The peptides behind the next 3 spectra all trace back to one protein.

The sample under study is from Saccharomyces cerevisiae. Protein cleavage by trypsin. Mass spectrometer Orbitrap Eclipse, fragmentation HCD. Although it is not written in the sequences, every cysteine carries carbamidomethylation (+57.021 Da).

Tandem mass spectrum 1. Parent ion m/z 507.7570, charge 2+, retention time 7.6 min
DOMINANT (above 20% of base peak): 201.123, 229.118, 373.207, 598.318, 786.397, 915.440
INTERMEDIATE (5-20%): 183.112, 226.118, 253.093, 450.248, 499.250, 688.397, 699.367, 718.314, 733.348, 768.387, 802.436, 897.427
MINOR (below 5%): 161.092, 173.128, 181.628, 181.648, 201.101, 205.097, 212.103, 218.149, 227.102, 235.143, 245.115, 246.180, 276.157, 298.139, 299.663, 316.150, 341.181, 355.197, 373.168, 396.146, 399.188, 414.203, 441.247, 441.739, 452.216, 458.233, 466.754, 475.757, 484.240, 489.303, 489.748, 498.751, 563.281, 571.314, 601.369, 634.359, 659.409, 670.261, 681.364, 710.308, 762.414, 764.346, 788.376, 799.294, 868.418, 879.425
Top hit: VESTPQPEK (prob. 99%)
Peak assignments:
276.16: y2+
373.21: y3+
598.32: y5+
299.66: y5++
699.37: y6+
786.40: y7+
915.44: y8+
229.12: b2+
316.15: b3+
355.20: y3-H2O+
484.24: y4-NH3+
341.18: y6-H2O++
768.39: y7-H2O+
897.43: y8-H2O+
298.14: b3-H2O+
399.19: b4-H2O+
201.12: a2+
498.75: p-H2O++
226.12: internal PQ
227.10: internal PE
452.22: internal PQPE

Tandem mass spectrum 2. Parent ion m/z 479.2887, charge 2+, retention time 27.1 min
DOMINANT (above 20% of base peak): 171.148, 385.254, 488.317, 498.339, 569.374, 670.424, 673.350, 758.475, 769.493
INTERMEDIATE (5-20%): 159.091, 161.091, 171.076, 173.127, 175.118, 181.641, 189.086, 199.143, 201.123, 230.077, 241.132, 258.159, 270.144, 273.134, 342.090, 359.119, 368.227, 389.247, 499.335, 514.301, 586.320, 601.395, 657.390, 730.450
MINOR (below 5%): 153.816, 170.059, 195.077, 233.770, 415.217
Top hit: STVTAIPIR (prob. 99%)
Peak assignments:
175.12: y1+
385.25: y3+
498.34: y4+
569.37: y5+
670.42: y6+
769.49: y7+
189.09: b2+
368.23: y3-NH3+
171.08: b2-H2O+
270.14: b3-H2O+
161.09: a2+
173.13: internal TV-CO
201.12: internal TV

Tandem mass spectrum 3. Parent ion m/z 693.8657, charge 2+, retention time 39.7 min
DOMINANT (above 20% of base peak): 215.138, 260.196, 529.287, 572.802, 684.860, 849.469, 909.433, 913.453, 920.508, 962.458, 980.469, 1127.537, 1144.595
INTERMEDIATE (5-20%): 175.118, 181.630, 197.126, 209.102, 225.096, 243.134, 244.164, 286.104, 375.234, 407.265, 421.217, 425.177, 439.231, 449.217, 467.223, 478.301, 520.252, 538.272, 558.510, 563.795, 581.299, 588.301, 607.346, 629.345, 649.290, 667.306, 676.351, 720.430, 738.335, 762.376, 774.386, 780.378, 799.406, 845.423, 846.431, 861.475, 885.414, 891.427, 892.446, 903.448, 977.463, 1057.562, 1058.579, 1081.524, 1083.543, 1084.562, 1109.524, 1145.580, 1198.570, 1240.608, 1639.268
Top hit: ELSHAELEAFIK (prob. 99%)
Peak assignments:
260.20: y2+
407.27: y3+
478.30: y4+
607.35: y5+
720.43: y6+
849.47: y7+
920.51: y8+
1057.56: y9+
529.29: y9++
1144.60: y10+
572.80: y10++
629.35: y11++
243.13: b2+
467.22: b4+
667.31: b6+
780.38: b7+
909.43: b8+
980.47: b9+
1127.54: b10+
1240.61: b11+
563.80: y10-H2O++
449.22: b4-H2O+
520.25: b5-H2O+
649.29: b6-H2O+
762.38: b7-H2O+
891.43: b8-H2O+
962.46: b9-H2O+
1109.52: b10-H2O+
215.14: a2+
439.23: a4+
684.86: p-H2O++
209.10: internal HA
225.10: internal SH
425.18: internal SHAE

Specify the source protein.
1-phosphatidylinositol 3-phosphate 5-kinase FAB1 (FAB1, P34756).